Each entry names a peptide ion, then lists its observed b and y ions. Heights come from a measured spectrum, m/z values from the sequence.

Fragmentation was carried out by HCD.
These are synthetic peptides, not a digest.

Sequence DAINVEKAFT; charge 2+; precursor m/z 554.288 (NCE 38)
120.066	673	y1
187.071	999	b2
267.134	284	y2
300.155	452	b3
338.171	32	y3
414.198	337	b4
466.266	526	y4
513.267	210	b5
595.309	442	y5
642.309	74	b6
694.377	179	y6
770.404	11	b7
808.420	263	y7
841.441	263	b8
921.504	11	y8
988.510	21	b9

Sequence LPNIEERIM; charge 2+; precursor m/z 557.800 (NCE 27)
150.058	20	y1
211.144	60	b2
325.187	70	b3
419.243	20	y3
426.732	50	b7^2
438.271	30	b4
452.731	10	y7^2
483.274	30	b8^2
501.258	999	y8^2
548.286	80	y4
567.314	10	b5
677.329	210	y5
790.413	120	y6
852.457	10	b7
904.456	220	y7
1001.508	80	y8

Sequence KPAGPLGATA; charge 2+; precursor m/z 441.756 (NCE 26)
191.103	549	y2
226.155	30	b2
262.140	20	y3
297.192	40	b3
311.190	20	b7^2
346.708	70	b8^2
354.214	20	b4
397.232	200	b9^2
564.350	160	b6
586.320	20	y7
621.372	240	b7
692.409	999	b8
793.457	240	b9

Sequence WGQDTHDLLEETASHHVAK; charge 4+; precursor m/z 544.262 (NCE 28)
147.113	190	y1
218.150	120	y2
244.108	80	b2
296.172	60	y5^2
317.218	70	y3
339.688	70	y6^2
375.206	80	y7^2
420.667	50	b7^2
425.730	170	y8^2
454.277	100	y4
487.194	80	b4
490.251	120	y9^2
529.602	30	y14^3
554.773	260	y10^2
563.285	549	y15^3
591.336	90	y5
601.627	90	y16^3
611.315	180	y11^2
644.313	60	y17^3
663.320	999	y18^3
667.857	130	y12^2
676.645	100	b18^3
678.368	220	y6
725.370	200	y13^2
749.405	130	y7
793.900	70	y14^2
844.424	70	y15^2
850.453	100	y8
901.937	100	y16^2
979.496	60	y9

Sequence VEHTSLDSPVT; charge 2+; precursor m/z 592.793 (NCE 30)
110.071	30	immonium H
120.066	340	y1
219.134	40	y2
229.118	40	b2
316.187	310	y3
366.177	110	b3
391.688	30	b7^2
403.219	50	y4
435.204	250	b8^2
467.225	100	b4
483.730	699	b9^2
518.246	10	y5
533.264	50	b10^2
554.257	110	b5
667.341	110	b6
782.368	210	b7
869.400	999	b8
966.453	40	b9
1065.521	130	b10

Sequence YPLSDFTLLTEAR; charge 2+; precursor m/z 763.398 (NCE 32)
175.119	70	y1
246.156	180	y2
261.123	360	b2
374.207	80	b3
375.199	40	y3
461.239	50	b4
476.246	130	y4
576.266	70	b5
589.330	180	y5
681.867	390	y12^2
702.414	180	y6
723.335	20	b6
803.462	290	y7
950.531	380	y8
1065.557	330	y9
1152.589	999	y10
1265.674	579	y11
1362.726	80	y12

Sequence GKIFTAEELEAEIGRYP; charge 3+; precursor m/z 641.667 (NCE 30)
116.071	240	y1
186.124	70	b2
279.134	80	y2
299.208	70	b3
303.174	110	y5^2
435.235	80	y3
438.727	100	b8^2
446.276	80	b4
492.257	999	y4
495.269	70	b9^2
559.790	180	b10^2
605.341	839	y5
618.361	70	b6
659.830	80	b12^2
716.372	110	b13^2
734.383	490	y6
747.404	120	b7
805.420	869	y7
822.933	110	b15^2
876.446	559	b8
934.463	420	y8
989.530	160	b9
1118.573	110	b10
1189.610	80	b11

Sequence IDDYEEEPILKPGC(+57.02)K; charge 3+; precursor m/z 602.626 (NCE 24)
147.113	20	y1
229.118	390	b2
295.160	10	y5^2
344.145	170	b3
456.770	160	y8^2
461.218	140	y4
507.209	20	b4
521.292	50	y9^2
585.813	200	y10^2
589.313	70	y5
636.251	30	b5
650.334	390	y11^2
702.397	70	y6
731.866	320	y12^2
765.294	10	b6
789.379	879	y13^2
815.481	10	y7
846.893	999	y14^2
894.336	20	b7
912.534	190	y8
991.389	10	b8
1041.576	20	y9
1104.473	20	b9
1170.619	20	y10

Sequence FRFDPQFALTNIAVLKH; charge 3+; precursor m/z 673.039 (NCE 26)
156.077	609	y1
284.172	150	y2
304.177	30	b2
332.166	20	b5^2
340.726	40	y6^2
396.195	270	b6^2
397.256	190	y3
397.748	100	y7^2
448.272	290	y8^2
469.730	619	b7^2
496.324	190	y4
504.814	200	y9^2
505.248	999	b8^2
540.332	110	y10^2
561.790	340	b9^2
566.272	320	b4
567.361	649	y5
612.314	310	b10^2
613.866	100	y11^2
663.325	30	b5
669.336	140	b11^2
680.445	190	y6
725.878	260	b12^2
761.396	180	b13^2
791.383	500	b6
794.488	350	y7
810.930	100	b14^2
867.472	40	b15^2
895.536	559	y8
931.520	30	b16^2
938.452	180	b7
1008.620	270	y9
1009.489	380	b8
1079.657	140	y10
1122.573	170	b9
1223.621	50	b10
1226.726	60	y11
1337.664	70	b11
1620.853	30	b14

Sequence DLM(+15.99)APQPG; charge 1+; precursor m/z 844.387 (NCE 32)
173.092	333	y2
229.118	78	b2
301.151	39	y3
376.154	999	b3
398.203	529	y4
447.191	470	b4
469.241	137	y5
544.244	78	b5
672.302	78	b6

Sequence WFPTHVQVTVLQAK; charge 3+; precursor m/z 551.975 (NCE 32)
147.113	360	y1
218.150	160	y2
334.155	130	b2
346.208	90	y3
459.293	170	y4
558.361	90	y5
561.835	440	y10^2
612.359	140	y11^2
659.409	220	y6
660.885	999	y12^2
734.420	420	y13^2
758.477	150	y7
886.536	310	y8
985.604	220	y9
1122.663	60	y10

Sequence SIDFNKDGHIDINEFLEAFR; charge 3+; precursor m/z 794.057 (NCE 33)
175.119	250	y1
201.123	629	b2
316.150	579	b3
322.187	80	y2
393.224	330	y3
463.219	20	b4
507.736	410	b9^2
522.267	390	y4
564.278	90	b10^2
577.262	20	b5
621.791	839	b11^2
635.351	480	y5
678.333	70	b12^2
735.355	90	b13^2
752.383	80	y12^2
780.894	80	y13^2
782.420	709	y6
799.876	90	b14^2
820.384	110	b7
838.407	100	y14^2
877.405	120	b8
902.455	190	y15^2
911.462	440	y7
959.476	220	y16^2
1014.464	260	b9
1025.505	999	y8
1033.010	190	y17^2
1090.524	539	y18^2
1127.548	50	b10
1138.589	500	y9
1242.575	60	b11
1253.616	889	y10
1366.700	280	y11
1503.759	30	y12
1560.781	80	y13
1675.807	30	y14

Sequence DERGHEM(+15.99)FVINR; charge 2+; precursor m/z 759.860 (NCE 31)
175.119	200	y1
289.162	25	y2
401.178	112	b3
402.246	37	y3
458.199	37	b4
501.314	25	y4
509.706	62	b8^2
531.263	12	y8^2
559.240	62	b9^2
595.258	25	b5
615.782	37	b10^2
637.825	137	y10^2
648.383	25	y5
672.804	25	b11^2
702.346	999	y11^2
724.301	100	b6
795.418	37	y6
924.461	25	y7
1061.520	12	y8
1117.473	25	b9
1118.541	62	y9
1230.557	25	b10
1344.600	37	b11